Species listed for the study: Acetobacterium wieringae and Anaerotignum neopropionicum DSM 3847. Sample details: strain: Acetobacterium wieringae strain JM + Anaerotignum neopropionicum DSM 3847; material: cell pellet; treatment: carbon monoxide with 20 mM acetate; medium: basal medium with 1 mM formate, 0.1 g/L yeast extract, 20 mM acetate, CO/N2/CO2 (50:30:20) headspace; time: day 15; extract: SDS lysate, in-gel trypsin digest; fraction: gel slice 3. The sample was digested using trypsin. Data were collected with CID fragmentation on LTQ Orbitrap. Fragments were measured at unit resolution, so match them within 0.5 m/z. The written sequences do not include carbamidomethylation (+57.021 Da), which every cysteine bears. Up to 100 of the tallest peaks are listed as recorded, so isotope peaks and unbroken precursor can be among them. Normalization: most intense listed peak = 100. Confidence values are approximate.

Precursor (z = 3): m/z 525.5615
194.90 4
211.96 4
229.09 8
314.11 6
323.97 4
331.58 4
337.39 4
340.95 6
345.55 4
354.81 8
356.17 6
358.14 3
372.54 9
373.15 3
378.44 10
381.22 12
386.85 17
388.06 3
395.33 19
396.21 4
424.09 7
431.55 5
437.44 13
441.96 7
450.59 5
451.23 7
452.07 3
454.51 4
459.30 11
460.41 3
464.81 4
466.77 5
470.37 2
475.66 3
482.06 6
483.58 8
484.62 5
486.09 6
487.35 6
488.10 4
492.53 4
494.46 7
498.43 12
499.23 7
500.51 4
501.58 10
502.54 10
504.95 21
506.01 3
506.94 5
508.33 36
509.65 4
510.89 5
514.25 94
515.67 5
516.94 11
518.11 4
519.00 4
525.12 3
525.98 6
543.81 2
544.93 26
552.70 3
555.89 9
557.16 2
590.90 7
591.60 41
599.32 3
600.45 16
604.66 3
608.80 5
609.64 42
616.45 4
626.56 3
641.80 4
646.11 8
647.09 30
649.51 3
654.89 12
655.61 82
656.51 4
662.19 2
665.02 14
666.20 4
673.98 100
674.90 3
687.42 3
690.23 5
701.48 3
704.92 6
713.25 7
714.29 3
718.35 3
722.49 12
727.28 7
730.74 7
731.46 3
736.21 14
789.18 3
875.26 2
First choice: NNEESQCCVAVHK
Posterior probability: 0.99
PTMs: only the fixed ones | Chemical formula: C61H99N21O24S2 | Monoisotopic mass: 1573.6613 Da | Error: +0.9 ppm | Explained intensity: 24% | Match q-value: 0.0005 | Observed mass: 1573.663 Da | Order taken from the database: C7-V11, H12-K13
Peak assignments:
m/z 673.98: y(11)²⁺
m/z 609.64: y(10)²⁺
m/z 544.93: y(9)²⁺
m/z 600.45: y(10)-H2O²⁺
m/z 665.02: y(11)-H2O²⁺
m/z 437.44: y(7)²⁺
m/z 501.58: y(8)²⁺
m/z 646.11: b(11)²⁺
m/z 229.09: b(2)
m/z 358.14: b(3)